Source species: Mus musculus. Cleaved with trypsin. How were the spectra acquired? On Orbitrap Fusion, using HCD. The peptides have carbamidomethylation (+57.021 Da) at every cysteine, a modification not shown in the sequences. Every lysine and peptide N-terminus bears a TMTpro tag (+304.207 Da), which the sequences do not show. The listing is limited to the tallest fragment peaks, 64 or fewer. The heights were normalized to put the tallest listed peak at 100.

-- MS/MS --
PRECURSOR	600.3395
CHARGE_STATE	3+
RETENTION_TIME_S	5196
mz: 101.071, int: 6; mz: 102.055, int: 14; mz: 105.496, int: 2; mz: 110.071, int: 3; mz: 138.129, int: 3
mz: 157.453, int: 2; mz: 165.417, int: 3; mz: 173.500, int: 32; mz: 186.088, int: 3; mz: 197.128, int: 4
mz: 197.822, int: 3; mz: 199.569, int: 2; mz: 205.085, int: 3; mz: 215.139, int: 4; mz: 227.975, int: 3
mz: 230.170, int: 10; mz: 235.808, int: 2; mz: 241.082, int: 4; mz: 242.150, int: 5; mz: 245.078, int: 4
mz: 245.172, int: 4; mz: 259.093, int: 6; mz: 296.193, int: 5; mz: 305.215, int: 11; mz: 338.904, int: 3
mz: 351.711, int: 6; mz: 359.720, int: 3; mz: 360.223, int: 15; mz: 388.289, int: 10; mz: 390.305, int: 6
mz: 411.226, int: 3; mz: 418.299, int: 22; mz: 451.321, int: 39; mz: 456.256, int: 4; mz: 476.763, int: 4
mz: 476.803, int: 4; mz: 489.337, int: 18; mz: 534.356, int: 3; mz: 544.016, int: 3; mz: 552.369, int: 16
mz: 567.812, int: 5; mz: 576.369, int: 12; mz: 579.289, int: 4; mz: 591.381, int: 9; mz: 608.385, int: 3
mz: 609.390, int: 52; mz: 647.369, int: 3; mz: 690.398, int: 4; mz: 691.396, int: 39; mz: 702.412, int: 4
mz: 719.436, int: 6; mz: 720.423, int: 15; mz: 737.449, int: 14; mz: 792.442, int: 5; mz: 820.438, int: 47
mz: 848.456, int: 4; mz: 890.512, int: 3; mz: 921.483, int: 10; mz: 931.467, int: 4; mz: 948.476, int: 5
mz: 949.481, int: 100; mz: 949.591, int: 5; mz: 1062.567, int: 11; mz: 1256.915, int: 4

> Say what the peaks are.
- y1 +K, 451.321
- y2 +T, 552.369
- y3 +G, 609.390
- y4 +Q, 737.449
- b1 +I, 418.299
- b2 +A, 489.337
- b3 +S, 576.369
- b4 +D, 691.396
- b5 +E, 820.438
- b6 +E, 949.481
- b7 +I, 1062.567
- y2-H2O, 534.356
- y3-H2O, 591.381
- y3-H2O++, 296.193
- y4-H2O, 719.436
- y4-NH3, 720.423
- y4-H2O++, 360.223
- b6-H2O, 931.467
- a1, 390.305
- a5, 792.442
- a6, 921.483
- int(QG), 186.088
- int(EE-H2O), 241.082
- int(IQ), 242.150
- int(DE), 245.078
- int(EE), 259.093
- imm. Q, 101.071
- imm. E, 102.055
- cleaved tag, 305.215

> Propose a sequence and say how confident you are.
IASDEEIQGTK
Probability correct: 99%

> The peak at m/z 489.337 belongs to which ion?
The peak at m/z 489.337 is the ion b2, which here means the first 2 residues (IA), charge 1+.

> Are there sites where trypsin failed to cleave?
No missed sites.